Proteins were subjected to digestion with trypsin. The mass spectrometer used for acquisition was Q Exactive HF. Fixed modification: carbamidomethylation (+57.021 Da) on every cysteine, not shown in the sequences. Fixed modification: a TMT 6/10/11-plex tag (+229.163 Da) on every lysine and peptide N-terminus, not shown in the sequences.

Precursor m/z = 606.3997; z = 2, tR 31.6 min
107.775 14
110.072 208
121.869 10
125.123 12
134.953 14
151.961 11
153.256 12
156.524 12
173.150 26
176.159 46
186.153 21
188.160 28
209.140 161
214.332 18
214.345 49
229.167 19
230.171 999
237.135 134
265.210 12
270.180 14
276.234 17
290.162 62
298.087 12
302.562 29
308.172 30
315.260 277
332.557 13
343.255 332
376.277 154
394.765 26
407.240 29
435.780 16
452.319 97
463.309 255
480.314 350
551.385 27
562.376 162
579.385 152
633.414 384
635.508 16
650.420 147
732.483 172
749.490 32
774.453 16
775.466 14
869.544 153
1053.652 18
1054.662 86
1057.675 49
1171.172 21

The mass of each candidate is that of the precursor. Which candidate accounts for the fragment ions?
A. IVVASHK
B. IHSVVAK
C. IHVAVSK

C, IHVAVSK. The counts of b and y ions that match are 3 for A, 5 for B and 11 for C.

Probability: 99%
Assignments:
230.171  tag ion
633.414  y4
480.314  b2
343.255  b1
315.260  a1
463.309  y2
110.072  immonium H
732.483  y5
562.376  y3
209.140  int. HV-CO
376.277  y1
869.544  y6
579.385  b3
650.420  b4
237.135  int. HV
452.319  a2
749.490  b5
308.172  int. HVA
407.240  int. HVAV
551.385  a3
270.180  int. VAV